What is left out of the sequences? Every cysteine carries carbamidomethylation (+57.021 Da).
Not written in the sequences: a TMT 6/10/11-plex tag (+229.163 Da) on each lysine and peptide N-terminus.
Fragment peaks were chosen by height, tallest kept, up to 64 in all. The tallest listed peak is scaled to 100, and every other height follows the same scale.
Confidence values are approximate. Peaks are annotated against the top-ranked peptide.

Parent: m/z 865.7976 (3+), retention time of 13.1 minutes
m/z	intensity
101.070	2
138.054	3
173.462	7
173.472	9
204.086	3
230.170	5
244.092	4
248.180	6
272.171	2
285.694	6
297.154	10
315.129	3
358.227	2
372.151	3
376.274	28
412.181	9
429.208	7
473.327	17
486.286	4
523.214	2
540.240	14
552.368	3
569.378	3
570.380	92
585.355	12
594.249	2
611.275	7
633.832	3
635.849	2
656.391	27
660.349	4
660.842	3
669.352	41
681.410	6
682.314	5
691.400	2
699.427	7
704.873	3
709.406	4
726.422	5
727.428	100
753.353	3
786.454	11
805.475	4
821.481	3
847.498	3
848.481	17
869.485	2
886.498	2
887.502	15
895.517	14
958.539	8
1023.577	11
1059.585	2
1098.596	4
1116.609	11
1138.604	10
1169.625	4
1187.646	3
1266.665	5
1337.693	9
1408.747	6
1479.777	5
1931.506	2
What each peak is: [(101.070, "imm Q"), (230.170, "whole tag"), (244.092, "int. QD"), (285.694, "y3^2+"), (297.154, "int. PAQ"), (315.129, "int. AQD"), (358.227, "b1"), (372.151, "int. QDQ"), (376.274, "y1"), (412.181, "int. PAQD"), (473.327, "y2"), (486.286, "b2"), (540.240, "int. PAQDQ"), (552.368, "y3-H2O"), (570.380, "y3"), (585.355, "b3"), (611.275, "int. PAQDQA"), (656.391, "b4"), (681.410, "y4-H2O"), (699.427, "y4"), (727.428, "b5"), (786.454, "y5"), (869.485, "y6-H2O"), (887.502, "y6"), (895.517, "b7"), (958.539, "y7"), (1023.577, "b8"), (1059.585, "y8"), (1098.596, "y9-H2O"), (1116.609, "y9"), (1138.604, "b9"), (1169.625, "y10-H2O"), (1187.646, "y10"), (1266.665, "b10"), (1337.693, "b11"), (1408.747, "b12"), (1479.777, "b13")]
Ranked matches:
1. QQVAAPAQDQAAAGTATSEPPK, 99%
Formula: C105[13C]8H185N29[15N]2O38; Theoretical neutral mass: 2594.3706 Da; Error: +0.1 ppm; Explained intensity: 76%; Source protein: Sulfhydryl oxidase (CTHT_0048490, G0SB10); Taxon: Chaetomium thermophilum

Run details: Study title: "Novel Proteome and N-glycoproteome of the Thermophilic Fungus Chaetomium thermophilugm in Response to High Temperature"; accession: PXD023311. Taxon: Thermochaetoides thermophila. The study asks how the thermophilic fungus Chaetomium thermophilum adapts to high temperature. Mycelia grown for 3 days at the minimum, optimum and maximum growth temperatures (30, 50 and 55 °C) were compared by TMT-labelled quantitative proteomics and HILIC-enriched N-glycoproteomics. The sample: strain: CGMCC 3.17990; material: mycelium; medium: CCM medium; time: 3 days growth; temperature: 30, 50 and 55 °C mixed in one TMT set; fraction: 9. Protein cleavage by trypsin. Mass spectrometer: Q Exactive Plus. Fragmentation method: HCD.